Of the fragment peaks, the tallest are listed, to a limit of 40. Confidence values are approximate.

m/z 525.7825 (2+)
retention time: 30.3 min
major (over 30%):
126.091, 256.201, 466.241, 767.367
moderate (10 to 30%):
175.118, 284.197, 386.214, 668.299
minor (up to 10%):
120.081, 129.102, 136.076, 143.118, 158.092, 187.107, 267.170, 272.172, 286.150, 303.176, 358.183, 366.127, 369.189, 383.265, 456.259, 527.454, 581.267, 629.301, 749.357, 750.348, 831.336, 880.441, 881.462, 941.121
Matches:
1. (+42.01)-KIVSDYQR, 98%
Molecular formula: C46H75N13O15
Error: -0.1 ppm
Bond coverage: 6 of 7
Organism: Homo sapiens
Measured neutral mass: 1049.550 Da
Order not fixed by the main ion series: K1-I2
Fragment assignments:
a2: 256.201
y6: 767.367
y3: 466.241
y5: 668.299
b2: 284.197
y1: 175.118
a1: 143.118
y4: 581.267
y6-NH3: 750.348
y6-H2O: 749.357
b3: 383.265
VS internal: 187.107
immonium Y: 136.076
y2: 303.176
y2-NH3: 286.150
b2-NH3: 267.170
y1-NH3: 158.092
SDY internal: 366.127

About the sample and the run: The sample material stems from Homo sapiens. Proteolysis: trypsin. Fragmentation by HCD.